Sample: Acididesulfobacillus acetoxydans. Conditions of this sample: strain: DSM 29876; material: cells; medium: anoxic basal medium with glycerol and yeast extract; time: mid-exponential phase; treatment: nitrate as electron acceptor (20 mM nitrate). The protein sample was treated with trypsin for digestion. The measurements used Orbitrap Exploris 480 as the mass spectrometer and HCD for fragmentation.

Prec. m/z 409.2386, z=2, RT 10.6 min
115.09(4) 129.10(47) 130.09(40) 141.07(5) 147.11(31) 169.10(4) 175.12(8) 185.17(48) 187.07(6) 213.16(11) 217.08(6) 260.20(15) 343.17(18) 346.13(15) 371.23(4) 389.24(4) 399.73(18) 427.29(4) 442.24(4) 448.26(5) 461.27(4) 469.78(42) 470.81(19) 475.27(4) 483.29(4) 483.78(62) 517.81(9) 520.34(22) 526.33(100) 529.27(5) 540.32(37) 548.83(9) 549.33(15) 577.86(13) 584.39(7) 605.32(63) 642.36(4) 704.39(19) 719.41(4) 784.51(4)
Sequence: LVSEELK [0.98]
Mods: none | Error: +4.1 ppm | Explained intensity: 40% | Backbone bonds with an ion: 5 of 6 | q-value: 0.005 | Precursor neutral mass: 816.463 Da | Residues whose order the peaks leave open: S3-E4
Peak assignments:
115.09(4) [?] 129.10(47) [y(1)-18] 130.09(40) [y(1)-17] 141.07(5) [?] 147.11(31) [y(1)] 169.10(4) [?] 175.12(8) [?] 185.17(48) [a(2)] 187.07(6) [?] 213.16(11) [b(2)] 217.08(6) [?] 260.20(15) [y(2)] 343.17(18) [?] 346.13(15) [int SEE] 371.23(4) [y(3)-18] 389.24(4) [y(3)] 399.73(18) [?] 427.29(4) [?] 442.24(4) [?] 448.26(5) [?] 461.27(4) [?] 469.78(42) [?] 470.81(19) [?] 475.27(4) [?] 483.29(4) [?] 483.78(62) [?] 517.81(9) [?] 520.34(22) [?] 526.33(100) [?] 529.27(5) [?] 540.32(37) [?] 548.83(9) [?] 549.33(15) [?] 577.86(13) [?] 584.39(7) [?] 605.32(63) [y(5)] 642.36(4) [?] 704.39(19) [y(6)] 719.41(4) [?] 784.51(4) [?]